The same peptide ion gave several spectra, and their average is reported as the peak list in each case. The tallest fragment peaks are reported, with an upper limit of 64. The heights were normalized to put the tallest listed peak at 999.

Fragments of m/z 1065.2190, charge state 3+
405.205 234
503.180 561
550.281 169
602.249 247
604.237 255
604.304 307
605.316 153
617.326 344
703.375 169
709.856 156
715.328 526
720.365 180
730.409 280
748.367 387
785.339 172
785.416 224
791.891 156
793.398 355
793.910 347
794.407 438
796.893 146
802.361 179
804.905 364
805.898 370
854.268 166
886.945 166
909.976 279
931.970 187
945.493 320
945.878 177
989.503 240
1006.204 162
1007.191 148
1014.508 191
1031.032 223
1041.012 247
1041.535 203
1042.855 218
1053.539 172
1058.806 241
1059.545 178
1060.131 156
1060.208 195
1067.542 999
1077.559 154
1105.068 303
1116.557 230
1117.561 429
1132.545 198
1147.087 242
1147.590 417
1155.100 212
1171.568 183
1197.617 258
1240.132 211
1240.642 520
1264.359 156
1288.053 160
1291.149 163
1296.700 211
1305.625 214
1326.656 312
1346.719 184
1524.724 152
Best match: VC[Carbamidomethyl]NEVLSVIAIHC[Carbamidomethyl]LPLASTGENIVFFYK
How sure: confident, 99%
Not ruled out: none in contention
Modifications: carbamidomethylation on C2 and carbamidomethylation on C13
Elemental formula: C146H229N35O41S2
Theoretical neutral mass: 3192.6352 Da
Backbone bonds with an ion: 15 of 27
What each peak is: 604.304 = y4, 703.375 = y5, 1059.545 = y8, 1116.557 = y9, 793.398 = y14++, 1147.087 = y20++, 1240.132 = y22++, 1296.700 = y23++, 503.180 = b4, 602.249 = b5, 715.328 = b6, 802.361 = b7, 1014.508 = b9, 748.367 = b13++, 804.905 = b14++, 909.976 = b16++, 945.493 = b17++, 1132.545 = b21++, 1041.535 = y8-H2O, 550.281 = y9-NH3++, 989.503 = y17-H2O++, 785.339 = b7-NH3, 1067.542 = b10-H2O, 1031.032 = b19-NH3++, 605.316 = y4 iso1, 793.910 = y14++ iso1, 794.407 = y14++ iso2, 1147.590 = y20++ iso1, 1240.642 = y22++ iso1

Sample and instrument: Taxon: Zea mays. Note that fragmentation was by CID.